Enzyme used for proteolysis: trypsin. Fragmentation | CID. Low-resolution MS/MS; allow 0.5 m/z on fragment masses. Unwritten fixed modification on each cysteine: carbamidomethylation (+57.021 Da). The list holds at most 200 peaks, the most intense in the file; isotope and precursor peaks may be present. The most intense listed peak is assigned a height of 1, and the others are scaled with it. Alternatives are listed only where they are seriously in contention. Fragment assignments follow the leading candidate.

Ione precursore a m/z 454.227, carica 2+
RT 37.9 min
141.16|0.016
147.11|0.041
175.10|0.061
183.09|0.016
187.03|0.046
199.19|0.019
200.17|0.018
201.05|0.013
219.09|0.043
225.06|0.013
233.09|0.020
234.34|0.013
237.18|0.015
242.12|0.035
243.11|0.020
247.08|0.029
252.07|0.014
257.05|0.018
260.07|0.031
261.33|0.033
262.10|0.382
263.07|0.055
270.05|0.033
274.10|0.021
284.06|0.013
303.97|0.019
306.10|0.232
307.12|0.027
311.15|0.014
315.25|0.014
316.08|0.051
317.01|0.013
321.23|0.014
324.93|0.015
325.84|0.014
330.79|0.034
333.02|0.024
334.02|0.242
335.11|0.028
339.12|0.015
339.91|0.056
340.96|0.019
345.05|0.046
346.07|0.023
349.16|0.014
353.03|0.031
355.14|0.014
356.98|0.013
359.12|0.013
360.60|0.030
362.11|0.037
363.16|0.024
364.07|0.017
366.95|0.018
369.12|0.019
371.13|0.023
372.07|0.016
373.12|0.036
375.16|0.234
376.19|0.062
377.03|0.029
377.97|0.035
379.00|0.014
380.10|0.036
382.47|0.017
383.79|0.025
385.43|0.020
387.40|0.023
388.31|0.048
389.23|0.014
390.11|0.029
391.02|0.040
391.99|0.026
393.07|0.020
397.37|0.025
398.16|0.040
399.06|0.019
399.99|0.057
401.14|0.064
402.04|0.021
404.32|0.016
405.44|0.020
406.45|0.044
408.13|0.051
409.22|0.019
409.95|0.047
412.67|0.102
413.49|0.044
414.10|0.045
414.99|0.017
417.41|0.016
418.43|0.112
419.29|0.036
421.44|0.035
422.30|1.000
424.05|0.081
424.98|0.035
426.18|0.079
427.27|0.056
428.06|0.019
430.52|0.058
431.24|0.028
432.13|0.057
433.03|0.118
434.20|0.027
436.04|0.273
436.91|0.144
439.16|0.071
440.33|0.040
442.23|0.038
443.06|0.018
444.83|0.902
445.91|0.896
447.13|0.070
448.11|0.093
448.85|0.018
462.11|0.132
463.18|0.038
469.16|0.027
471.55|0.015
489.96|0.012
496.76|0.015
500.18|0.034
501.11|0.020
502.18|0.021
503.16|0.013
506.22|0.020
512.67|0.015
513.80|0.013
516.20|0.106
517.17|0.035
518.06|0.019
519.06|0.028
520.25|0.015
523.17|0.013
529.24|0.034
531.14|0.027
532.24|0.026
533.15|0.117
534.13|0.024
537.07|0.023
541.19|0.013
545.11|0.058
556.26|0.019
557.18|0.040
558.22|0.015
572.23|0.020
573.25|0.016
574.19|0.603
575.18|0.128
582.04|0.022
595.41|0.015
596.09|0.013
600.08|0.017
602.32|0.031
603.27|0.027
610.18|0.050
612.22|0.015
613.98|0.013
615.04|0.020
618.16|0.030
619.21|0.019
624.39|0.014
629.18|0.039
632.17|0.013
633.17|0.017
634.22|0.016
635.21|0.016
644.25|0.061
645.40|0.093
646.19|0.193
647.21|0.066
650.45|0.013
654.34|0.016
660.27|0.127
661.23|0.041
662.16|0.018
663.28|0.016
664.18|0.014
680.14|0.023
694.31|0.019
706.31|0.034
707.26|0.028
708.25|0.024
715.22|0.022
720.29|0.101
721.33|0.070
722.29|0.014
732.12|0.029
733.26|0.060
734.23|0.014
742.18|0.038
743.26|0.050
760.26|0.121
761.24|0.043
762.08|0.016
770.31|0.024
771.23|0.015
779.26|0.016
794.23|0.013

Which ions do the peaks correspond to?
175.10 [y1], 262.10 [y2], 375.16 [y3], 574.19 [y5], 760.26 [y6], 334.02 [b2], 462.11 [b3], 533.15 [b4], 646.19 [b5], 733.26 [b6], 629.18 [b5-NH3], 715.22 [b6-H2O], 306.10 [a2], 444.83 [precursor-H2O²⁺], 376.19 [y3 M+1], 463.18 [b3 M+1], 534.13 [b4 M+1], 575.18 [y5 M+1], 647.21 [b5 M+1], 734.23 [b6 M+1], 761.24 [y6 M+1]

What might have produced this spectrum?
{"M(ox)WQAISR": "99%"}

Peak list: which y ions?
y1, y2, y3, y5 and y6.